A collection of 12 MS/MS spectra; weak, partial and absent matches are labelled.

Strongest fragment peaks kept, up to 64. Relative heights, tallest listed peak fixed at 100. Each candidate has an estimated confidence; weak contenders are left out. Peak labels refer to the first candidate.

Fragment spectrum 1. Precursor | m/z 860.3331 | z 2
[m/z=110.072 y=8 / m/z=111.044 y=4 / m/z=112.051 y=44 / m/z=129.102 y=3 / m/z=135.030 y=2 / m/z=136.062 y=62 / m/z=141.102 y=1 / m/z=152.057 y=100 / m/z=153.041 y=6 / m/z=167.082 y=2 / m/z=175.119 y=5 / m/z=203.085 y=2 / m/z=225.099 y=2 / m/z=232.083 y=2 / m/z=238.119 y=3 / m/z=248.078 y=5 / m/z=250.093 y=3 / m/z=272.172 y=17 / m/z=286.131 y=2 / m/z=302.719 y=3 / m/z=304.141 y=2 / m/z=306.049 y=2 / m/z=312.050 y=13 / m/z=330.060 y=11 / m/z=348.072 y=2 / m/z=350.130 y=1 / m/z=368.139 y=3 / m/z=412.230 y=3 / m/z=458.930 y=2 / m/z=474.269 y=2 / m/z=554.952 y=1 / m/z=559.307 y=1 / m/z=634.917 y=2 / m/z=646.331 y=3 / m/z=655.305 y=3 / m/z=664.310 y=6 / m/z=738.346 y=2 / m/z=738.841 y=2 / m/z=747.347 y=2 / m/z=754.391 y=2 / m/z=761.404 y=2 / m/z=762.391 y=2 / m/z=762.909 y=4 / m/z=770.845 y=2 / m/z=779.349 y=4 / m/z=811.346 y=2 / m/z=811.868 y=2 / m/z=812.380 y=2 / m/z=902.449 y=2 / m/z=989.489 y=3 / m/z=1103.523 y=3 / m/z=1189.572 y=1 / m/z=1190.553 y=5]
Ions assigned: {"175.119": "y1", "272.172": "y2", "412.230": "y4-H3PO4", "559.307": "y5-H3PO4", "646.331": "y6-H3PO4", "902.449": "y8-H3PO4", "989.489": "y9-H3PO4", "1103.523": "y10-H3PO4", "1190.553": "y11-H3PO4", "664.310": "y12-H3PO4 2+", "368.139": "b3-CH4SO", "811.346": "precursor-H3PO4 2+", "110.072": "imm. H"}
Possible identities:
#1 M[Oxidation]M[Oxidation]HSNSQQSFAS[Phospho]PR [98%]
Error: -1.5 ppm | Protein's organism: Neurospora crassa | Order not shown by the fragments: M1-S12

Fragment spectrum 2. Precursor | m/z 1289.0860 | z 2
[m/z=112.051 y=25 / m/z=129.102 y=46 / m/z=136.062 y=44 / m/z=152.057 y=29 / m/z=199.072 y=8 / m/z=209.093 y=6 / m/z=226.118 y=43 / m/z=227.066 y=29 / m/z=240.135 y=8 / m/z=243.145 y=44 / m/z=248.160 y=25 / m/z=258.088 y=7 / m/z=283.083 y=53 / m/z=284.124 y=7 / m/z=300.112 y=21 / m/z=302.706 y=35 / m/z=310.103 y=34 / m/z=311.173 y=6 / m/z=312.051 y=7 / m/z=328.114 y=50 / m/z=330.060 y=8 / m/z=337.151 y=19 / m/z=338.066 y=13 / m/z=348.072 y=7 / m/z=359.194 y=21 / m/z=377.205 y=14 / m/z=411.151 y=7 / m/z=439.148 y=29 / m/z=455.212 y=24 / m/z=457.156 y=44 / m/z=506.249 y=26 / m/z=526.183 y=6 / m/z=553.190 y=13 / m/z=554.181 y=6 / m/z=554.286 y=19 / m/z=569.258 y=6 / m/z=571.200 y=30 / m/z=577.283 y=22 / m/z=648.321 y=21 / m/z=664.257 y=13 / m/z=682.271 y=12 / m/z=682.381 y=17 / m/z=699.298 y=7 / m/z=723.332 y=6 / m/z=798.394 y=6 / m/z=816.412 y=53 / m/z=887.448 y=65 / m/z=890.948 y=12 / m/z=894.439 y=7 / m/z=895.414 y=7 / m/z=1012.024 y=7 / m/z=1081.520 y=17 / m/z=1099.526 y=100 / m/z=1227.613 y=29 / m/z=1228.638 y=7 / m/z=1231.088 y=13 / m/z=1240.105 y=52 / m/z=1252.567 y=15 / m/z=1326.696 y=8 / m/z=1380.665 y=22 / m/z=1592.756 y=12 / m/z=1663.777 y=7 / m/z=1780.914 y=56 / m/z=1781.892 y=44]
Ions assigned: {"248.160": "y2", "377.205": "y3", "506.249": "y4", "577.283": "y5", "648.321": "y6", "816.412": "y8", "887.448": "y9", "1099.526": "y11", "1227.613": "y12", "1326.696": "y13", "1780.914": "y17", "890.948": "y17 2+", "1012.024": "y19 2+", "129.102": "y1-H2O", "359.194": "y3-H2O", "798.394": "y8-H2O", "1081.520": "y11-H2O", "227.066": "b2-H3PO4", "328.114": "b3-H3PO4", "457.156": "b4-H3PO4", "571.200": "b5-H3PO4", "699.298": "b6-H3PO4", "895.414": "b8-H3PO4", "1252.567": "b11-H3PO4", "1380.665": "b12-H3PO4", "1592.756": "b14-H3PO4", "1663.777": "b15-H3PO4", "1240.105": "precursor-H3PO4 2+", "240.135": "int. APA", "243.145": "int. NK", "284.124": "int. PDA", "311.173": "int. APAA", "455.212": "int. PVEE", "554.286": "int. PVEEV", "569.258": "int. PAAAEE", "682.381": "int. PVEEVK"}
Possible identities:
#1 [Acetyl]-S[Phospho]DTENKPVEEVKPDAPAAAEETK [65%]
#2 [Acetyl]-SDT[Phospho]ENKPVEEVKPDAPAAAEETK [30%]
Positional isomers that this scan does not fully resolve.
Protein's organism: Neurospora crassa

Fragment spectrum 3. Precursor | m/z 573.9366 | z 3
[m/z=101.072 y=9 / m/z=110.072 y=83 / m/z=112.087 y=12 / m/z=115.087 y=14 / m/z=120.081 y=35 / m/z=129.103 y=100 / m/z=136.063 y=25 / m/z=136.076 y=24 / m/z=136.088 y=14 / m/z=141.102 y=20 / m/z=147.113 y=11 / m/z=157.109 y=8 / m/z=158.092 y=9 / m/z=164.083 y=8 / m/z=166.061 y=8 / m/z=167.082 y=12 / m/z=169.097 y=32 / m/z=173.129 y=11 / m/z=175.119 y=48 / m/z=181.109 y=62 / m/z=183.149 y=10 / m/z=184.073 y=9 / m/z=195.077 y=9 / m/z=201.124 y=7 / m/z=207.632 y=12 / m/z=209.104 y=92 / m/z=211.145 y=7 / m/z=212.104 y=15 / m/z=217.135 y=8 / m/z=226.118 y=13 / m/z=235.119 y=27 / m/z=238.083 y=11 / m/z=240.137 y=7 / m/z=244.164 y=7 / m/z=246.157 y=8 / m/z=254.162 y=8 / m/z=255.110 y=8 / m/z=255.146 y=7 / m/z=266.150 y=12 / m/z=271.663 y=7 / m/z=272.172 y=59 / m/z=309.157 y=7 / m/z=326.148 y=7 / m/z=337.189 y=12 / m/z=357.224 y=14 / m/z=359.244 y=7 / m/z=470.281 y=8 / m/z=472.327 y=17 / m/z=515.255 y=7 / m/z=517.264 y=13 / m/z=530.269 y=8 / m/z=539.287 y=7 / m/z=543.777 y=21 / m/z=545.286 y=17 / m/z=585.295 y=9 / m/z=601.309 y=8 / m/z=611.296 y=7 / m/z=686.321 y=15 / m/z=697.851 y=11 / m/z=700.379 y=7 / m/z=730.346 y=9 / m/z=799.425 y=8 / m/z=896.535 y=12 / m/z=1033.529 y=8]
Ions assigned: {"175.119": "y1", "272.172": "y2", "209.104": "b2", "545.286": "b6", "157.109": "y1-H2O", "158.092": "y1-NH3", "254.162": "y2-H2O", "255.146": "y2-NH3", "730.346": "y7-H3PO4", "181.109": "a2", "266.150": "int. PAP", "337.189": "int. APAP", "110.072": "imm. H", "112.087": "imm. R-NH3"}
Possible identities:
#1 HAPAPAPHLS[Phospho]SNTSPR [45%]
#2 HAPAPAPHLSSNTS[Phospho]PR [25%]
#3 HAPAPAPHLSS[Phospho]NTSPR [15%]
Positional isomers that this scan does not fully resolve.
Protein's organism: Neurospora crassa

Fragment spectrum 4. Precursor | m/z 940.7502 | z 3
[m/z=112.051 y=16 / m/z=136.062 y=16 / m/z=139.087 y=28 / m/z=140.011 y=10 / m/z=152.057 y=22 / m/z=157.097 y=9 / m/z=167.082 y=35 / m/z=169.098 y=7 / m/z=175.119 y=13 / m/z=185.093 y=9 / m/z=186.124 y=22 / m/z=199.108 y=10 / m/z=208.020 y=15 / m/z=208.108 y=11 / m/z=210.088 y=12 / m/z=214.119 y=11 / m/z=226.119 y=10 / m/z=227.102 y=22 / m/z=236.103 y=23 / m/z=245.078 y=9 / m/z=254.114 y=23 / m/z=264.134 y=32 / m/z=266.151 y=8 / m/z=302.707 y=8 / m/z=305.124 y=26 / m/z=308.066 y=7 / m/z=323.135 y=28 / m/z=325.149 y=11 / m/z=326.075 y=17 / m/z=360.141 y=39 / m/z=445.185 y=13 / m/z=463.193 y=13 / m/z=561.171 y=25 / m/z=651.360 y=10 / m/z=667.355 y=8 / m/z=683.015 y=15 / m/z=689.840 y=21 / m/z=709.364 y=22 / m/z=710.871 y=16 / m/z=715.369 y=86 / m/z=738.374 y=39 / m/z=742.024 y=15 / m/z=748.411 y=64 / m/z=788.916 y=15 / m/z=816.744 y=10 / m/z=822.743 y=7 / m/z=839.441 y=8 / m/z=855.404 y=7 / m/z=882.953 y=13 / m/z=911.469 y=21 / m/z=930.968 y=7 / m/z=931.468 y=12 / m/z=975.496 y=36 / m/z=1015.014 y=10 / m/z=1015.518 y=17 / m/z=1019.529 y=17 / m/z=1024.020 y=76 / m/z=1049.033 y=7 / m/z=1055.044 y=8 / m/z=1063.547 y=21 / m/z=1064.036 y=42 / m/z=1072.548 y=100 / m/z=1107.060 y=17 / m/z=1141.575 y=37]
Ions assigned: {"175.119": "y1", "651.360": "y7", "748.411": "y8", "1019.529": "y11", "667.355": "y14 2+", "710.871": "y15 2+", "788.916": "y17 2+", "839.441": "y18 2+", "882.953": "y19 2+", "911.469": "y20 2+", "975.496": "y22 2+", "1024.020": "y23 2+", "1072.548": "y24 2+", "326.075": "b3", "930.968": "y21-H2O 2+", "931.468": "y21-NH3 2+", "1015.014": "y23-H2O 2+", "1015.518": "y23-NH3 2+", "1063.547": "y24-H2O 2+", "1064.036": "y24-NH3 2+", "1107.060": "y25-H3PO4 2+", "308.066": "b3-H2O", "325.149": "b4-H3PO4", "157.097": "int. GV", "167.082": "int. PS-H2O", "169.098": "int. PA", "185.093": "int. PS", "226.119": "int. PAG", "266.151": "int. PPA"}
Possible identities:
#1 ASS[Phospho]PSS[Phospho]PPAGGSTGVSSARPSSPPPPGGAR [75%]
#2 AS[Phospho]SPSS[Phospho]PPAGGSTGVSSARPSSPPPPGGAR [15%]
Positional isomers that this scan does not fully resolve.
Protein's organism: Neurospora crassa

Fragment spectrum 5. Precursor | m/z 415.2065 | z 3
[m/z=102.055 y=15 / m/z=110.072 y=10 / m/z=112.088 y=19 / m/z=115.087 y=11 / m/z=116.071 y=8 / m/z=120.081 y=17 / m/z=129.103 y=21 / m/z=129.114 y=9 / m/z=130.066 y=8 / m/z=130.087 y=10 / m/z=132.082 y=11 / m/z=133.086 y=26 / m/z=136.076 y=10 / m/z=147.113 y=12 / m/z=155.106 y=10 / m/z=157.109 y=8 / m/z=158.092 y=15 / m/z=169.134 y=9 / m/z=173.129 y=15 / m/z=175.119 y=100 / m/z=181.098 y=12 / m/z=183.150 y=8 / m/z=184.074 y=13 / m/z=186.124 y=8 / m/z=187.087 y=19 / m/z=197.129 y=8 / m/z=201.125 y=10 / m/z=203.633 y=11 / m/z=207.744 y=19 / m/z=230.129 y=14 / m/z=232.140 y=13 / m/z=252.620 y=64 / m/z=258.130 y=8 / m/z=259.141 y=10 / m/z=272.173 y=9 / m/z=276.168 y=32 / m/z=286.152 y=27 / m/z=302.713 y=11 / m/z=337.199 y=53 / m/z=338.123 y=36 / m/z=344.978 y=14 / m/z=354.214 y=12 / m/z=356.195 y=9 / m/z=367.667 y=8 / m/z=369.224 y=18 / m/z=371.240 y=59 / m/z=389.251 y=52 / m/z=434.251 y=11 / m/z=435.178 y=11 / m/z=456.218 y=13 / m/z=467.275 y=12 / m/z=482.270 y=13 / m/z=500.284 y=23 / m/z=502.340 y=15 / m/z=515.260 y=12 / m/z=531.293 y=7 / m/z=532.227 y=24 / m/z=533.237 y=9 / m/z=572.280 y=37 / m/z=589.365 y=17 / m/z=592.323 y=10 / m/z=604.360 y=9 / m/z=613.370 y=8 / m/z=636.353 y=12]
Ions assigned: {"175.119": "y1", "276.168": "y2", "389.251": "y3", "502.340": "y4", "589.365": "y5", "286.152": "b2", "157.109": "y1-H2O", "158.092": "y1-NH3", "259.141": "y2-NH3", "371.240": "y3-H2O", "186.124": "y3-H2O 2+", "337.199": "y6-NH3 2+", "456.218": "b4-H3PO4", "129.114": "a1", "102.055": "imm. E", "112.088": "imm. R-NH3"}
Possible identities:
#1 RES[Phospho]TTSLITR [40%]
#2 RESTT[Phospho]SLITR [25%]
#3 REST[Phospho]TSLITR [25%]
Positional isomers that this scan does not fully resolve.
Protein's organism: Neurospora crassa

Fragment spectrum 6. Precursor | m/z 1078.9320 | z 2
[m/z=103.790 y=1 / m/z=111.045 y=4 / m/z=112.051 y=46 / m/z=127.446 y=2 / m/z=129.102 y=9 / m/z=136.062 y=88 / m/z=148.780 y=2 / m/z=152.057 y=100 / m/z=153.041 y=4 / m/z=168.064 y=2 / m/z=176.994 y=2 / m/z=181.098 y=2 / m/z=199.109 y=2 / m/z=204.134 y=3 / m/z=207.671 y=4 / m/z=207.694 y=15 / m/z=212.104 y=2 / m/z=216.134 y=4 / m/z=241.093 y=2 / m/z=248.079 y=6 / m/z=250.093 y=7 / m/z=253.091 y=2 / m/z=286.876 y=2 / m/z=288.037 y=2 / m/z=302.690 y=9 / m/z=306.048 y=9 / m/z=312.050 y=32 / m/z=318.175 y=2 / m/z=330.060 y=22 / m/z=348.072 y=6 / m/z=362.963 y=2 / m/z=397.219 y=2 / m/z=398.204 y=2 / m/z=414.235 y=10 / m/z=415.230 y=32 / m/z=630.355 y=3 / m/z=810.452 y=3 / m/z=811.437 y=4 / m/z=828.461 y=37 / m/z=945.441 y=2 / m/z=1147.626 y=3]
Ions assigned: {"204.134": "y2", "318.175": "y3", "415.230": "y4", "630.355": "y6", "828.461": "y8", "1147.626": "y11", "129.102": "y1-H2O", "397.219": "y4-H2O", "398.204": "y4-NH3", "810.452": "y8-H2O", "811.437": "y8-NH3"}
Possible identities:
#1 NS[Phospho]SSTGNS[Phospho]DYGVPTSKPNGK [25%]
#2 NSS[Phospho]STGNS[Phospho]DYGVPTSKPNGK [15%]
#3 NSSS[Phospho]TGNS[Phospho]DYGVPTSKPNGK [10%]
#4 NS[Phospho]SST[Phospho]GNSDYGVPTSKPNGK [5%]
Positional isomers that this scan does not fully resolve.

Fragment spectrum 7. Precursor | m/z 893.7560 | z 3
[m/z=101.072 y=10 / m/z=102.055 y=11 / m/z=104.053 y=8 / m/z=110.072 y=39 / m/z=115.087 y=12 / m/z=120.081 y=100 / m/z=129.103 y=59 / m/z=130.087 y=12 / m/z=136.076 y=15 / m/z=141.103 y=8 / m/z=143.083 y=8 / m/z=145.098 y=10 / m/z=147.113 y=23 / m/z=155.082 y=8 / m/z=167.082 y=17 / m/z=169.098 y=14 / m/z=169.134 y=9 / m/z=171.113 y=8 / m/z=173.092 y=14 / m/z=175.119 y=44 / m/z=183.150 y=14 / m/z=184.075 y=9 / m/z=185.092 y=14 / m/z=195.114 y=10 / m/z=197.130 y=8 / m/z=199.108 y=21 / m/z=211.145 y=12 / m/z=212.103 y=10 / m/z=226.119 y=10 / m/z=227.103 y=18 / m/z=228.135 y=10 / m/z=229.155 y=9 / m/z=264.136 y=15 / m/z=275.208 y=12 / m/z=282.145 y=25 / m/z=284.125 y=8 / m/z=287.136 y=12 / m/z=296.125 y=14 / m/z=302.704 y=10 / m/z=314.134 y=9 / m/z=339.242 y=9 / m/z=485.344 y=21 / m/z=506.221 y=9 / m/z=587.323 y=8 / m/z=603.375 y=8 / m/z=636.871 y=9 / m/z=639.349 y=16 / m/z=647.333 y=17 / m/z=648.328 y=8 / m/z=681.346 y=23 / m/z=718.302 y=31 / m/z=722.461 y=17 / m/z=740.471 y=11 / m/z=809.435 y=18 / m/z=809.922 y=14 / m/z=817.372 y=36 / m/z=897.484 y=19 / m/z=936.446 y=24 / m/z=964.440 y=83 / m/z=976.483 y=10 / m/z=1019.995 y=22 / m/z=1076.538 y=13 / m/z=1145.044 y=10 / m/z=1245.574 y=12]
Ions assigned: {"147.113": "y1", "275.208": "y2", "485.344": "y4", "740.471": "y7", "506.221": "b4", "718.302": "b6", "817.372": "b7", "964.440": "b8", "1245.574": "b11", "129.103": "y1-H2O", "130.087": "y1-NH3", "722.461": "y7-H2O", "809.435": "y16-H3PO4 2+", "936.446": "a8", "264.136": "int. PPS-H2O", "282.145": "int. PPS", "296.125": "int. SPE-H2O", "314.134": "int. SPE", "339.242": "int. PLK", "102.055": "imm. E", "104.053": "imm. M", "120.081": "imm. F"}
Possible identities:
#1 MMSRPDVFPPSPESAET[Phospho]PASPLKK [45%]
#2 MMSRPDVFPPSPESAETPAS[Phospho]PLKK [30%]
#3 MMSRPDVFPPSPES[Phospho]AETPASPLKK [10%]
Positional isomers that this scan does not fully resolve.
Protein's organism: Neurospora crassa

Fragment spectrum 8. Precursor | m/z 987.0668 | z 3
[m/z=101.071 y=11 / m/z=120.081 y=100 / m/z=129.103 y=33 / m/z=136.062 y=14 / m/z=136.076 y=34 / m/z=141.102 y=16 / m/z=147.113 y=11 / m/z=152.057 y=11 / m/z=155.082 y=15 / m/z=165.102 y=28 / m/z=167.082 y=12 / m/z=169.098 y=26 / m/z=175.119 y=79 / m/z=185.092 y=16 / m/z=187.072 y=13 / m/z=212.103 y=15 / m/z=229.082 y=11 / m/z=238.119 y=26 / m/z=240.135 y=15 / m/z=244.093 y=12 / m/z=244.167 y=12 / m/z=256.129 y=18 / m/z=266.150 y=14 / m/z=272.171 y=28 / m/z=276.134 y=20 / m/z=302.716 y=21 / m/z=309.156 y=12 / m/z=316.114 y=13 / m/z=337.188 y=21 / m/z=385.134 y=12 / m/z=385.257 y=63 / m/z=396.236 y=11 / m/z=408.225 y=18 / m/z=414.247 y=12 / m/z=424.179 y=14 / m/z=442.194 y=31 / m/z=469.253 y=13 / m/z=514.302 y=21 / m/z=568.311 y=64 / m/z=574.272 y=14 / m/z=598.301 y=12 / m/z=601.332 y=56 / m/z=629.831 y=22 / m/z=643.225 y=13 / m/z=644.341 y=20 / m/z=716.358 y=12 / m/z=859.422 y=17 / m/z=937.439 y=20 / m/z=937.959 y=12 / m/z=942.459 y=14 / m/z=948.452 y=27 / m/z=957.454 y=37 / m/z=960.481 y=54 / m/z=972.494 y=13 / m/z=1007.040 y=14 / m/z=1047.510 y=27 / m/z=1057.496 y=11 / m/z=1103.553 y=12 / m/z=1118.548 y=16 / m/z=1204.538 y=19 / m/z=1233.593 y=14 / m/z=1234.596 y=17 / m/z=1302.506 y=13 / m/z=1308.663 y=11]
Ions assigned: {"175.119": "y1", "514.302": "y4", "601.332": "y5", "716.358": "y6", "960.481": "y8", "1047.510": "y9", "1118.548": "y10", "469.253": "b4-H3PO4", "598.301": "b5-H3PO4", "1302.506": "b11-H3PO4", "238.119": "int. PGT-H2O", "256.129": "int. PGT", "442.194": "int. PGTAD", "101.071": "imm. Q", "120.081": "imm. F", "136.076": "imm. Y"}
Possible identities:
#1 RTQT[Phospho]EATSDS[Phospho]YPGTADASPFDSPLER [20%]
#2 RT[Phospho]QTEATSDS[Phospho]YPGTADASPFDSPLER [15%]
#3 RTQT[Phospho]EATS[Phospho]DSYPGTADASPFDSPLER [10%]
#4 RT[Phospho]QTEATS[Phospho]DSYPGTADASPFDSPLER [5%]
Positional isomers that this scan does not fully resolve.

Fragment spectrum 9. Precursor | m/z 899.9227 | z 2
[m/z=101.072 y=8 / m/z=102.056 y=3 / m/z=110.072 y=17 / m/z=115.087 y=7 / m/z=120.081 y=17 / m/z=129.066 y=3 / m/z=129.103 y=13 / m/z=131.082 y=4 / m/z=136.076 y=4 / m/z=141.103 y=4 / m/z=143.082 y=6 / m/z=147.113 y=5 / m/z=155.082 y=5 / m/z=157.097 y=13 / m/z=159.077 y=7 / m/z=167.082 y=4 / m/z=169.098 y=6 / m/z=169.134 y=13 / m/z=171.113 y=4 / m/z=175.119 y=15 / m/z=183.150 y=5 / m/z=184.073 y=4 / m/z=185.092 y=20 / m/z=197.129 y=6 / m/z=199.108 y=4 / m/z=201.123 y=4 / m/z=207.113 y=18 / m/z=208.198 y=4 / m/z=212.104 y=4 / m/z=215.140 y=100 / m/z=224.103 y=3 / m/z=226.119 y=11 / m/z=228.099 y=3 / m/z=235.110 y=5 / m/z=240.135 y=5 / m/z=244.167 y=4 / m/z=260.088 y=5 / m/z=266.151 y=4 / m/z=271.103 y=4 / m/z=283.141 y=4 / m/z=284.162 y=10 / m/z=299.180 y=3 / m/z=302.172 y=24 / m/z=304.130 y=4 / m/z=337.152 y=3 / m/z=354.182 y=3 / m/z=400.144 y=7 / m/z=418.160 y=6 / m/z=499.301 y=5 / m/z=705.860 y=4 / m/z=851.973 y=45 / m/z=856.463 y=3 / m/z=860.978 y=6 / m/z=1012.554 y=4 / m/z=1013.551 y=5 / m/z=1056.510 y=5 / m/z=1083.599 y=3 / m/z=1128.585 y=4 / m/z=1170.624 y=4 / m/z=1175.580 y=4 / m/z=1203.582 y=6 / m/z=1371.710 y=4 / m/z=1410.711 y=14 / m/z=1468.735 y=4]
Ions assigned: {"215.140": "y2", "302.172": "y3", "159.077": "b2", "418.160": "b5", "197.129": "y2-H2O", "284.162": "y3-H2O", "1083.599": "y11-H3PO4", "1170.624": "y12-H3PO4", "228.099": "b3-H2O", "400.144": "b5-H2O", "1056.510": "b12-H3PO4", "1203.582": "b13-H3PO4", "131.082": "a2", "260.088": "int. SGD", "120.081": "imm. F"}
Possible identities:
#1 TGSGDLSGGVRS[Phospho]FPVSPV [60%]
#2 TGSGDLS[Phospho]GGVRSFPVSPV [30%]
Positional isomers that this scan does not fully resolve.
Protein's organism: Neurospora crassa

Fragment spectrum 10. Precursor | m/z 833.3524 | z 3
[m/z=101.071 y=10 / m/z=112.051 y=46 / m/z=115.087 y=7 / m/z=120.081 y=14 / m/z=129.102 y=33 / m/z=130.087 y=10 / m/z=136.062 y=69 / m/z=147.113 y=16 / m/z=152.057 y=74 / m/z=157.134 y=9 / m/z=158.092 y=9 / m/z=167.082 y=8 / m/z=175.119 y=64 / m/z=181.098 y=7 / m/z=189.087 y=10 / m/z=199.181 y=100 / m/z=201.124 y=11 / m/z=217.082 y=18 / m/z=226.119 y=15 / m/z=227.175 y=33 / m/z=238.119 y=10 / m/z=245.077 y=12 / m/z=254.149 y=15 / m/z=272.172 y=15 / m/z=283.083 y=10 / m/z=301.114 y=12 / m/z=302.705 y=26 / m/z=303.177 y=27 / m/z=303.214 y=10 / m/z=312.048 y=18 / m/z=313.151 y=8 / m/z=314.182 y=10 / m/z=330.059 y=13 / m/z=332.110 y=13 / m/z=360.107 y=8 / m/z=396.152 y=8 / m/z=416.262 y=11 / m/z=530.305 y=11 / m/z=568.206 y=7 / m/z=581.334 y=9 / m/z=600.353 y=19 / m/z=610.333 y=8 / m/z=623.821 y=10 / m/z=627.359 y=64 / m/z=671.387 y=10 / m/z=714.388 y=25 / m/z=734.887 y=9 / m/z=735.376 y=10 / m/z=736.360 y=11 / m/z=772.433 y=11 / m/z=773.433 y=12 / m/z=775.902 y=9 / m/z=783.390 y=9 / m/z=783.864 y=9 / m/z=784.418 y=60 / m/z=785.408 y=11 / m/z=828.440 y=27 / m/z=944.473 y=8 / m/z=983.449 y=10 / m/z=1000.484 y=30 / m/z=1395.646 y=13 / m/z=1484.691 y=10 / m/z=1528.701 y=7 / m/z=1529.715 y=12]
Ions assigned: {"175.119": "y1", "303.177": "y2", "416.262": "y3", "530.305": "y4", "627.359": "y5", "314.182": "y5 2+", "714.388": "y6", "828.440": "y7", "1000.484": "y9", "227.175": "b2", "158.092": "y1-NH3", "610.333": "y5-NH3", "983.449": "y9-NH3", "199.181": "a2", "301.114": "int. DGQ", "332.110": "int. SED", "360.107": "int. DED", "101.071": "imm. Q"}
Possible identities:
#1 LLSEDEDGQTS[Phospho]DQGDNSPNLQR [50%]
#2 LLSEDEDGQT[Phospho]SDQGDNSPNLQR [20%]
#3 LLS[Phospho]EDEDGQTSDQGDNSPNLQR [15%]
Positional isomers that this scan does not fully resolve.
Protein's organism: Neurospora crassa

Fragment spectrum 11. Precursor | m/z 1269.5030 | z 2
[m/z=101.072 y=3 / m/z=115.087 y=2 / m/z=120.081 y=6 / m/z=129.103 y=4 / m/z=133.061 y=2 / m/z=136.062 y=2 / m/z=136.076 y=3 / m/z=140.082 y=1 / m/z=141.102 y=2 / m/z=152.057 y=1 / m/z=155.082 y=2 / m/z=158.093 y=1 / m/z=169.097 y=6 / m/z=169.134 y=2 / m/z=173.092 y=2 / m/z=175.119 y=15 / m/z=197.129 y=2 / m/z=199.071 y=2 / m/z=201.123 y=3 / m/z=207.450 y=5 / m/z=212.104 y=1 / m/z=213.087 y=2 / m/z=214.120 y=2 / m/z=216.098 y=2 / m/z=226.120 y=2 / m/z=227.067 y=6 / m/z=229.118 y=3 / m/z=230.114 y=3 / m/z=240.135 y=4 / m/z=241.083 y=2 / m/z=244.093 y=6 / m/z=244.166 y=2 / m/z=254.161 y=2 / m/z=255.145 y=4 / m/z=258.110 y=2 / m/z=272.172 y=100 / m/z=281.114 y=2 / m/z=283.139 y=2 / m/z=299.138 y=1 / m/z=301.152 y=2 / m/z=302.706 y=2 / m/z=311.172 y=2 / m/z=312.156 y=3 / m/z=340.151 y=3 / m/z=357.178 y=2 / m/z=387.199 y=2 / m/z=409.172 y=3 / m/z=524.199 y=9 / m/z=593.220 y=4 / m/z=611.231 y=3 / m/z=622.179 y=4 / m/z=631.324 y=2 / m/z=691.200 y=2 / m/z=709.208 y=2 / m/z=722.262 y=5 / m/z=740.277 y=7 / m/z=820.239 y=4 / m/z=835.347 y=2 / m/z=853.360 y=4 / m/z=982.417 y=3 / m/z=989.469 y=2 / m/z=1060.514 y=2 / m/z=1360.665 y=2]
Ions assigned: {"175.119": "y1", "272.172": "y2", "387.199": "y3", "631.324": "y5", "989.469": "y8", "1060.514": "y9", "1360.665": "y12", "158.093": "y1-NH3", "254.161": "y2-H2O", "255.145": "y2-NH3", "227.067": "b2-H3PO4", "340.151": "b3-H3PO4", "622.179": "b5-H3PO4", "709.208": "b6-H3PO4", "155.082": "int. AT-H2O", "173.092": "int. AT", "201.123": "int. DI-CO", "212.104": "int. TQ-H2O", "213.087": "int. DP", "229.118": "int. DI", "230.114": "int. TQ", "258.110": "int. QE", "283.139": "int. ATQ-H2O", "301.152": "int. ATQ", "101.072": "imm. Q"}
Possible identities:
#1 [Acetyl]-S[Phospho]DIS[Phospho]DSELEATQATQEMLDPR [70%]
#2 [Acetyl]-S[Phospho]DISDS[Phospho]ELEATQATQEMLDPR [25%]
Positional isomers that this scan does not fully resolve.
Protein's organism: Neurospora crassa

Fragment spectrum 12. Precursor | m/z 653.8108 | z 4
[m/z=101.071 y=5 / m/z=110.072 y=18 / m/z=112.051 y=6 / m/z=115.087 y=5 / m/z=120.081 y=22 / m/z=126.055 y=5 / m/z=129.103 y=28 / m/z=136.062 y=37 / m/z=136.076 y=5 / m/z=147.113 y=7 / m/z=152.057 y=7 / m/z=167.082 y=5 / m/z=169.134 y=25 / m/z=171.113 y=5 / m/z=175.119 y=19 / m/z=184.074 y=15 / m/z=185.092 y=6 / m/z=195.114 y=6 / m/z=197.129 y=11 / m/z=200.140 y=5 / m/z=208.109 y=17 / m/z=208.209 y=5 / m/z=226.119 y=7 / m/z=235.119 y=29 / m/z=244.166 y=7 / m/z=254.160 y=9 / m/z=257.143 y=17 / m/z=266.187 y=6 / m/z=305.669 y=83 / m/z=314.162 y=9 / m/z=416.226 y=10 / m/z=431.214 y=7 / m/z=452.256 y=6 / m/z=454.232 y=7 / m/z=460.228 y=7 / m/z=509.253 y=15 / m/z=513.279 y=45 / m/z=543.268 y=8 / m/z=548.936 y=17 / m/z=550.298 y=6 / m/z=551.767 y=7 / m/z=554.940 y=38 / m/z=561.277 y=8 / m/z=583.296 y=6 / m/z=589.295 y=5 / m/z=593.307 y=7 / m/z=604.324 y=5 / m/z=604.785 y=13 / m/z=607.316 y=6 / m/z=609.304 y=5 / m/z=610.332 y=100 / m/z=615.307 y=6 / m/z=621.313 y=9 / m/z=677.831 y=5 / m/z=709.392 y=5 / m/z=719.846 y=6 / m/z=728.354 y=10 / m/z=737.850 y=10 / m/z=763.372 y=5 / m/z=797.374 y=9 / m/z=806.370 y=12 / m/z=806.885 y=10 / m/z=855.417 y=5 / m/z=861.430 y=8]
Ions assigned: {"175.119": "y1", "416.226": "y4", "513.279": "y5", "257.143": "y5 2+", "610.332": "y6", "305.669": "y6 2+", "709.392": "y7", "452.256": "y9 2+", "235.119": "b2", "460.228": "b4", "561.277": "b5", "677.831": "b13 2+", "728.354": "b14 2+", "254.160": "y2-H2O", "593.307": "y6-NH3", "314.162": "b3-H2O", "543.268": "b5-H2O", "719.846": "b14-NH3 2+", "806.370": "b16-H3PO4 2+", "167.082": "int. PS-H2O", "169.134": "int. PV-CO", "185.092": "int. PS", "195.114": "int. PP", "197.129": "int. PV", "226.119": "int. PQ", "101.071": "imm. Q", "110.072": "imm. H"}
Possible identities:
#1 HPPQTPSGPSRPDTSS[Phospho]PPVPPSGPR [70%]
#2 HPPQTPSGPSRPDTS[Phospho]SPPVPPSGPR [15%]
Positional isomers that this scan does not fully resolve.
Protein's organism: Neurospora crassa

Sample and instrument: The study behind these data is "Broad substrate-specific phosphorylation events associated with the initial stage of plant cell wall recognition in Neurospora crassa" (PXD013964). Organism(s): Neurospora crassa. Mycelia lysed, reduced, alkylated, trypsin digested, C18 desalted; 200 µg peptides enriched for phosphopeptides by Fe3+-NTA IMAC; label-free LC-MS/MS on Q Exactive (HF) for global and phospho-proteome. Digestion of the proteins employed trypsin.